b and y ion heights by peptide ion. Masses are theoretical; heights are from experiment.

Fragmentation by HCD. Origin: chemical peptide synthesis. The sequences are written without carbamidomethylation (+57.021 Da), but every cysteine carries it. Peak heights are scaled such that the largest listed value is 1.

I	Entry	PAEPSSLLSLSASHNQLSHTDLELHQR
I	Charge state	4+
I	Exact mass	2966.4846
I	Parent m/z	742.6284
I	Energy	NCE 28
质荷比|相对强度|归属
169.097|0.77|b2
175.119|0.10|y1
298.140|1.00|b3
303.178|0.06|y2
440.236|0.11|y3
450.237|0.05|y11³⁺
482.225|0.05|b5
553.320|0.08|y4
574.794|0.05|y9²⁺
605.635|0.09|y15³⁺
618.310|0.05|y10²⁺
629.314|0.12|y16³⁺
658.324|0.09|y17³⁺
682.341|0.21|b7
682.363|0.21|y5
686.680|0.14|b20³⁺
689.354|0.09|b14²⁺
725.022|0.18|b21³⁺
725.030|0.18|y19³⁺
738.881|0.85|y12²⁺
762.717|0.13|b22³⁺
762.724|0.13|y20³⁺
795.425|0.19|b8
795.447|0.19|y6
795.903|0.17|y13²⁺
800.419|0.12|y21³⁺
829.430|0.10|y22³⁺
858.440|0.13|y23³⁺
864.432|0.28|y14²⁺
882.457|0.08|b9
890.791|0.98|y24³⁺
907.948|0.12|y15²⁺
910.463|0.13|b18²⁺
910.474|0.13|y7
933.806|0.13|y25³⁺
943.467|0.14|y16²⁺
957.485|0.21|y26³⁺
978.992|0.08|b19²⁺
986.983|0.29|y17²⁺
1011.522|0.19|y8
1087.041|0.27|y19²⁺
1143.583|0.21|y20²⁺

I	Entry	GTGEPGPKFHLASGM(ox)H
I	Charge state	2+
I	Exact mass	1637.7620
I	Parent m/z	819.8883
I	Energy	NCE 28
质荷比|相对强度|归属
156.077|0.67|y1
159.076|0.07|b2
216.098|0.04|b3
303.112|0.09|y2
345.140|0.13|b4
360.134|0.11|y3
442.193|0.02|b5
447.166|0.19|y4
499.215|0.03|b6
518.203|0.14|y5
561.291|0.04|b11²⁺
570.785|0.10|y10²⁺
596.809|0.03|b12²⁺
599.295|0.03|y11²⁺
631.287|0.10|y6
640.325|0.02|b13²⁺
647.822|1.00|y12²⁺
668.836|0.11|b14²⁺
712.343|0.03|y13²⁺
724.362|0.03|b8
740.854|0.10|y14²⁺
742.354|0.10|b15²⁺
768.346|0.09|y7
791.378|0.03|y15²⁺
871.431|0.05|b9
915.414|0.06|y8
1008.490|0.07|b10
1121.574|0.11|b11
1140.562|0.09|y10
1192.611|0.12|b12
1197.583|0.04|y11
1279.643|0.04|b13
1294.636|0.18|y12
1336.664|0.06|b14
1423.679|0.02|y13
1483.700|0.07|b15

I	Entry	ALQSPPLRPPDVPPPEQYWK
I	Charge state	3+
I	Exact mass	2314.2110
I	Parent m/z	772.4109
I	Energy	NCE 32
质荷比|相对强度|归属
147.113|0.13|y1
185.128|0.27|b2
313.187|0.22|b3
333.192|0.21|y2
400.219|0.09|b4
474.235|0.16|y7²⁺
496.255|0.12|y3
522.761|0.35|y8²⁺
624.314|0.10|y4
804.912|0.05|y13²⁺
850.409|0.15|y6
861.454|0.06|y14²⁺
909.981|0.32|y15²⁺
910.489|0.21|b17²⁺
947.462|0.30|y7
958.507|1.00|y16²⁺
1002.023|0.50|y17²⁺
1044.515|0.35|y8
1143.583|0.11|y9
1172.642|0.06|b11
1271.711|0.08|b12
1452.716|0.07|y12

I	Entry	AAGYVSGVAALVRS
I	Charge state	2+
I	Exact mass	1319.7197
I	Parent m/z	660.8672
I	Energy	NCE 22
质荷比|相对强度|归属
143.081|0.05|b2
200.103|0.06|b3
262.151|0.17|y2
361.219|0.12|y3
363.166|0.41|b4
462.235|0.48|b5
474.303|0.13|y4
479.788|0.03|y10²⁺
545.341|0.20|y5
549.267|0.12|b6
561.319|0.04|y11²⁺
589.830|0.06|y12²⁺
606.288|0.07|b7
608.346|0.23|b13²⁺
616.378|0.39|y6
625.349|0.03|y13²⁺
705.357|0.16|b8
715.446|0.09|y7
772.468|0.38|y8
776.394|0.09|b9
847.431|0.06|b10
859.500|1.00|y9
958.568|0.46|y10
960.515|0.04|b11
1059.583|0.04|b12
1121.631|0.02|y11
1178.653|0.06|y12

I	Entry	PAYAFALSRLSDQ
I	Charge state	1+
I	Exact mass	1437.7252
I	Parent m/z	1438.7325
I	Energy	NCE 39
质荷比|相对强度|归属
147.076|0.08|y1
169.097|0.68|b2
262.103|0.04|y2
332.160|1.00|b3
403.198|0.87|b4
550.266|0.44|b5
618.321|0.08|y5
621.303|0.57|b6
705.353|0.05|y6
734.387|0.13|b7
818.437|0.04|y7
821.419|0.06|b8
889.474|0.04|y8
977.520|0.18|b9
1036.542|0.04|y9
1177.636|0.06|b11
1292.663|0.94|b12

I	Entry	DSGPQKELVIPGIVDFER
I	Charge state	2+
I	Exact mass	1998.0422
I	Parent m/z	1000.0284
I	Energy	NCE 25
质荷比|相对强度|归属
175.119|0.09|y1
451.230|0.11|y3
485.199|0.04|b5
566.257|0.03|y4
613.294|0.04|b6
742.337|0.16|b7
757.932|0.04|y13²⁺
835.431|0.03|y7
855.421|0.18|b8
870.488|0.14|y15²⁺
898.999|0.18|y16²⁺
932.484|1.00|y8
942.515|0.49|y17²⁺
954.489|0.24|b9
1045.568|0.37|y9
1067.573|0.56|b10
1144.636|0.26|y10
1257.720|0.24|y11
1386.763|0.34|y12
1514.858|0.04|y13
1548.827|0.04|b15

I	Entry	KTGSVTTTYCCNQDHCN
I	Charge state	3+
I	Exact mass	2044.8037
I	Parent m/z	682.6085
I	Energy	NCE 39
质荷比|相对强度|归属
133.061|0.29|y1
230.150|0.13|b2
293.091|0.40|y2
374.203|0.15|b4
430.150|1.00|y3
473.272|0.69|b5
545.177|0.44|y4
574.320|0.44|b6
673.236|0.15|y5
675.367|0.30|b7
776.415|0.71|b8
787.277|0.60|y12²⁺
787.279|0.60|y6
939.478|0.23|b9
947.309|0.56|y7
1107.340|0.32|y8
1270.403|0.11|y9

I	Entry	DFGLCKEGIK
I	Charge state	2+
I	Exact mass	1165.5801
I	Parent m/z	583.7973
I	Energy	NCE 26
质荷比|相对强度|归属
147.113|0.54|y1
260.197|0.10|y2
263.103|0.19|b2
317.218|0.16|y3
320.124|0.31|b3
367.697|0.04|y6²⁺
424.239|0.09|y7²⁺
433.208|0.08|b4
446.261|0.09|y4
452.750|0.74|y8²⁺
526.284|1.00|y9²⁺
734.387|0.43|y6
847.471|0.09|y7
850.376|0.09|b7
904.492|0.52|y8
907.398|0.07|b8
1020.482|0.17|b9